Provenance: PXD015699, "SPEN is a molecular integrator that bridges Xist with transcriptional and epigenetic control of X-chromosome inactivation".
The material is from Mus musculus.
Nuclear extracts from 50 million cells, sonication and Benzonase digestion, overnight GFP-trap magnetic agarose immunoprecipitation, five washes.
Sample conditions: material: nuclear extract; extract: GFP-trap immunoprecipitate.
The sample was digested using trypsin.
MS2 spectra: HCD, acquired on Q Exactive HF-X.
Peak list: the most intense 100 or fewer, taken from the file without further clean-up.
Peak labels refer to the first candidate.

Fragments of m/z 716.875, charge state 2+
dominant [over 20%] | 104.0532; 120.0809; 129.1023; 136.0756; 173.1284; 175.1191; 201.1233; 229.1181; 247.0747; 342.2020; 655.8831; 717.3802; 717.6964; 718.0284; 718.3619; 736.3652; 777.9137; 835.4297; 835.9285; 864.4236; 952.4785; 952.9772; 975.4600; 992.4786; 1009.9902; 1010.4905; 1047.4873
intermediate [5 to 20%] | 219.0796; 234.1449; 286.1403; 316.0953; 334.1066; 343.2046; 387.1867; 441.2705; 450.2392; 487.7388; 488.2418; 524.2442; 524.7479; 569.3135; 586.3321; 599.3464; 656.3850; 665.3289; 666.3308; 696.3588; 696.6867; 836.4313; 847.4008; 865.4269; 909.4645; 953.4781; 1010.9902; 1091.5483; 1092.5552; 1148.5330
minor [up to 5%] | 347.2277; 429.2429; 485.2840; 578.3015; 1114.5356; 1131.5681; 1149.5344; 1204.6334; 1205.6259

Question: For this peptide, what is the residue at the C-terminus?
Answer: Lysine, i.e. K.

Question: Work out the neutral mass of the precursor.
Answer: It comes to 1431.735 Da, via (m/z − 1.00728) × 2.

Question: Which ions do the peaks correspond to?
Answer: 129.1023 is y(1)-H2O; 201.1233 is a(2); 229.1181 is b(2); 234.1449 is y(2); 342.2020 is b(3); 343.2046 is b(3) isotope; 347.2277 is y(3); 441.2705 is b(4); 450.2392 is y(4); 487.7388 is y(9)-H2O^2+; 488.2418 is y(9)-H2O^2+ isotope; 578.3015 is y(5); 665.3289 is y(6); 666.3308 is y(6) isotope; 736.3652 is y(7); 847.4008 is y(8)-NH3; 864.4236 is y(8); 865.4269 is y(8) isotope; 975.4600 is y(9)-NH3; 992.4786 is y(9); 1091.5483 is y(10); 1092.5552 is y(10) isotope; 1204.6334 is y(11)

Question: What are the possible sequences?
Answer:
1. DLLVQQASQCLSK (confidence 99%)

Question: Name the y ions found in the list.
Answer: y2, y3, y4, y5, y6, y7, y8, y9, y10 and y11.

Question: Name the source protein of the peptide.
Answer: Heterogeneous nuclear ribonucleoprotein U-like protein 2 (Hnrnpul2, Q00PI9), residues 507 to 519.

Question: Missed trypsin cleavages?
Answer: Zero.